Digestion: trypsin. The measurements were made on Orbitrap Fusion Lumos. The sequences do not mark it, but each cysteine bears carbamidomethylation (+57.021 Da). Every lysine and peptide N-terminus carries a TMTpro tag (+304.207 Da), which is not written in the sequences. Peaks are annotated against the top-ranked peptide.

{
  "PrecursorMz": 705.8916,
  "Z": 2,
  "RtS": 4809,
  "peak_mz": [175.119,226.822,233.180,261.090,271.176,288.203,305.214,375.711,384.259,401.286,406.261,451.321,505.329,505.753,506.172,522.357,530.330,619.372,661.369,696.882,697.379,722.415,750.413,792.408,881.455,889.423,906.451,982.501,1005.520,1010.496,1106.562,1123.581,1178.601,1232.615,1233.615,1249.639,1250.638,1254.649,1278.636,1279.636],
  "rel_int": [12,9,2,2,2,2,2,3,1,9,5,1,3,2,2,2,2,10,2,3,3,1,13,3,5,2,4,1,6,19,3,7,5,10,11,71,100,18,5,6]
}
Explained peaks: {"y1": 175.119, "y2-NH3": 271.176, "y2": 288.203, "intact tag": 305.214, "y3-NH3": 384.259, "y3": 401.286, "b1": 406.261, "b2": 505.329, "internal NMME": 506.172, "y4": 530.330, "b3": 619.372, "y5": 661.369, "prec-H2O(2+)": 696.882, "prec-NH3(2+)": 697.379, "a4": 722.415, "b4": 750.413, "y6": 792.408, "b5": 881.455, "y7-NH3": 889.423, "y7": 906.451, "a6": 982.501, "y8": 1005.520, "b6": 1010.496, "b7-NH3": 1106.562, "b7": 1123.581}
Rank 1: TVNMMELIR - 0.99
Modified residues: only the fixed ones
Molecular formula: C54[13C]7H108N14[15N]2O17S2
Error: -0.6 ppm
Matched intensity: 33%
Cleavages seen: 8 of 8
Neutral mass: 1409.769 Da
Residues whose order the peaks leave open: none